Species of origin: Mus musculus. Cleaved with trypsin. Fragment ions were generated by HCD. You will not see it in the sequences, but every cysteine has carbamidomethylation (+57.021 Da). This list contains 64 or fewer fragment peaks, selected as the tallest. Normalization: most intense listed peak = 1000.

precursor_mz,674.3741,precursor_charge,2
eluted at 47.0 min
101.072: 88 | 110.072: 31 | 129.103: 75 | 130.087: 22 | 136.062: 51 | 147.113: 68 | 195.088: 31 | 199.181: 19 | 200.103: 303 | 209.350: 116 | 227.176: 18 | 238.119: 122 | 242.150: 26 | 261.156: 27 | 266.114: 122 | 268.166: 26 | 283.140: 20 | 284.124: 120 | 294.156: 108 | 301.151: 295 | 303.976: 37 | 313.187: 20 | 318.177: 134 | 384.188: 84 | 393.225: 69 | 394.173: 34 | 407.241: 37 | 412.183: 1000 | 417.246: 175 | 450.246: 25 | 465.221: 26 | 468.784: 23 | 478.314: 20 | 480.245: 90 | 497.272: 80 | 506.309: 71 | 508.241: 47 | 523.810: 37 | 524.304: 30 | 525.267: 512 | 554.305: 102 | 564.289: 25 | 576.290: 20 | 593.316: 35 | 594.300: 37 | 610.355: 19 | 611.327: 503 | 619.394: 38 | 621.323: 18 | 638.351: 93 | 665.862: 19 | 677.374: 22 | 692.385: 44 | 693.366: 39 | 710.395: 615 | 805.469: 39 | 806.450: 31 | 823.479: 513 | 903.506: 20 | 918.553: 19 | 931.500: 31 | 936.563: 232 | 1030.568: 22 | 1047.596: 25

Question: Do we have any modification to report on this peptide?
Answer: Yes. Mods: cyclisation to pyroglutamate on the N-terminus.

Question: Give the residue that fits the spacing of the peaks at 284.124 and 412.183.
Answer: The match is glutamine (Q): gap 128.059, residue mass 128.059.

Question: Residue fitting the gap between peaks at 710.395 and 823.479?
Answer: Between the peaks lies a gap of 113.084, matching leucine or isoleucine (L/I), for which the residue mass is 113.084.

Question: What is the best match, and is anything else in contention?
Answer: (pyro)-QTAQLIVGHVGNK
Estimated probability: 0.99
Other possibilities: none

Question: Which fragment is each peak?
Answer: Q immonium at 101.072; H immonium at 110.072; y1-H2O at 129.103; y1-NH3 at 130.087; y1 at 147.113; int(GH) at 195.088; int(LI-CO) at 199.181; int(AQ) at 200.103; int(LI) at 227.176; int(QL) at 242.150; y2 at 261.156; b3-H2O at 266.114; b3 at 284.124; int(VGH) at 294.156; y3-NH3 at 301.151; int(AQL) at 313.187; y3 at 318.177; a4 at 384.188; int(VGHV) at 393.225; b4-H2O at 394.173; int(IVGH) at 407.241; b4 at 412.183; y4 at 417.246; y9²⁺ at 468.784; a5 at 497.272; b5-NH3 at 508.241; y10-NH3²⁺ at 524.304; b5 at 525.267; y5 at 554.305; y6-NH3 at 594.300; a6 at 610.355; y6 at 611.327; b6-NH3 at 621.323; b6 at 638.351; prec-NH3²⁺ at 665.862; y7-NH3 at 693.366; y7 at 710.395; y8-NH3 at 806.450; y8 at 823.479; a9 at 903.506; b9 at 931.500; y9 at 936.563; b10 at 1030.568; y10-NH3 at 1047.596